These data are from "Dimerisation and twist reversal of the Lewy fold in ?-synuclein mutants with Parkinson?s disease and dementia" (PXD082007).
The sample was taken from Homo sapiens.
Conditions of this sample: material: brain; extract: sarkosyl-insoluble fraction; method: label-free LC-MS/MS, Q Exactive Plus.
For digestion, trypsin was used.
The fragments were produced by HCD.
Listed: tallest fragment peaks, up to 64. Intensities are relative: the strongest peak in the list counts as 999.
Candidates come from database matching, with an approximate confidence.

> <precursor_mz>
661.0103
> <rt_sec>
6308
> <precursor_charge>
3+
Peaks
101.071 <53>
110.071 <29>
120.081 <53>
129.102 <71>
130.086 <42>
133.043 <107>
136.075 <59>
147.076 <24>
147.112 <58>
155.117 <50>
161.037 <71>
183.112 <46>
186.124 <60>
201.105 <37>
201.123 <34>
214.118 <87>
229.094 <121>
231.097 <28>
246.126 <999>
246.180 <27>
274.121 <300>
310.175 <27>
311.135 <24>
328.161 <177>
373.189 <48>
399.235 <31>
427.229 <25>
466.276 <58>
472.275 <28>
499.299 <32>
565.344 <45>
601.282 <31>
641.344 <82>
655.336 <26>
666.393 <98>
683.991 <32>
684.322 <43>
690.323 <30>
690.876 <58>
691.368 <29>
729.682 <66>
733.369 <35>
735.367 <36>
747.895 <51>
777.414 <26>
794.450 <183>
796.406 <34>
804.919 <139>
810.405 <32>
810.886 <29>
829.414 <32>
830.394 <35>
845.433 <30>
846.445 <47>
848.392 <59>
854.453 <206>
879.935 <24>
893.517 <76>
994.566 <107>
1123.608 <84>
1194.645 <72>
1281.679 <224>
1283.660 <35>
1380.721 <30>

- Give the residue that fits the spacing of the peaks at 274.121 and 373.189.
  Observed difference: 99.068. Matching residue: valine (V). Residue mass: 99.068.

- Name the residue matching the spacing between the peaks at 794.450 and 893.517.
  The separation is 99.067, consistent with valine (V) at residue mass 99.068.

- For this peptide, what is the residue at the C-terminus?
  Lysine, written K.

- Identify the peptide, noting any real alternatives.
  C[+57.0215]IVNNVSAETVQTVRYK
Conf.: 99%

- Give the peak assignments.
  y1 (147.112) | y2 (310.175) | y3 (466.276) | y4 (565.344) | y5 (666.393) | y6 (794.450) | y7 (893.517) | y8 (994.566) | y9 (1123.608) | y10 (1194.645) | y11 (1281.679) | y11^2 (641.344) | y12^2 (690.876) | y13^2 (747.895) | y14^2 (804.919) | y15^2 (854.453) | b2 (274.121) | b3 (373.189) | y1-H2O (129.102) | y1-NH3 (130.086) | y2-NH3^2 (147.076) | y14-NH3^2 (796.406) | a1 (133.043) | a2 (246.126) | precursor-NH3^3 (655.336) | TV-H2O internal (183.112) | VN-CO internal (186.124) | TV internal (201.123) | VN internal (214.118) | NN internal (229.094) | ET internal (231.097) | VNN internal (328.161) | VNNV internal (427.229) | imm. Q (101.071) | imm. Y (136.075)

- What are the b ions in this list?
  b2 and b3.

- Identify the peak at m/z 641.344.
  m/z 641.344 represents y11^2, namely the last 11 residues (SAETVQTVRYK), charge 2+.

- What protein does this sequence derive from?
  Spartin (SPART, Q8N0X7), residues 562 to 578.